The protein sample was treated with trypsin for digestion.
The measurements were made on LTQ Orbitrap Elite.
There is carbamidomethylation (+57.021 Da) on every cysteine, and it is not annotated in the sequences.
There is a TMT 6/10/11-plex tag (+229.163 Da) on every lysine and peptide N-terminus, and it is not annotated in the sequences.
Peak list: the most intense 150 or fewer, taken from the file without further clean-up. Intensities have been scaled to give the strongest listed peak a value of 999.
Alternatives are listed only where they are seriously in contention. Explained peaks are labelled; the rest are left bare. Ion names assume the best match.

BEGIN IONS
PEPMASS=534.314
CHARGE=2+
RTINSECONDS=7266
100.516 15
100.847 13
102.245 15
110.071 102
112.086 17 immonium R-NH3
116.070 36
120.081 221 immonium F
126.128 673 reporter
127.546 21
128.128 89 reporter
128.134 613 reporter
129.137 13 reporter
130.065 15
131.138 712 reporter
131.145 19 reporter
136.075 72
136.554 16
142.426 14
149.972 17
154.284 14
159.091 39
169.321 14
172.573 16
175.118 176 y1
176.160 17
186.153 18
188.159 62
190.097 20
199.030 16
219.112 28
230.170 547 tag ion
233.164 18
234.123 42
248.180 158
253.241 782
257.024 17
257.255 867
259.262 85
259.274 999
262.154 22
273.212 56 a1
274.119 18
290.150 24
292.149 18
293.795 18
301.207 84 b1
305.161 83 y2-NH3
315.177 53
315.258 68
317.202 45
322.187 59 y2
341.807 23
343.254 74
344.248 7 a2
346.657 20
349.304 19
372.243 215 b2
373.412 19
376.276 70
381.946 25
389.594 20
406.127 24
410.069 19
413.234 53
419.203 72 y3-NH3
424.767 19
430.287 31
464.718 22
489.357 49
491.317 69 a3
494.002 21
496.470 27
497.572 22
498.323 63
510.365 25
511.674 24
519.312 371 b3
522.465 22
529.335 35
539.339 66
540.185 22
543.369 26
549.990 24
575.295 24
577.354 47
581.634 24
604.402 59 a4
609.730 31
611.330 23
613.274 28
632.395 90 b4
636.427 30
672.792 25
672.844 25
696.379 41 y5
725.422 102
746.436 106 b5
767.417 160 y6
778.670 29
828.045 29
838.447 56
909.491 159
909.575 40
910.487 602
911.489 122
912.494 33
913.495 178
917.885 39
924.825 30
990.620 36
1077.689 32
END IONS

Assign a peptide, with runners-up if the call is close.
AAFINFR
Estimated probability: 99%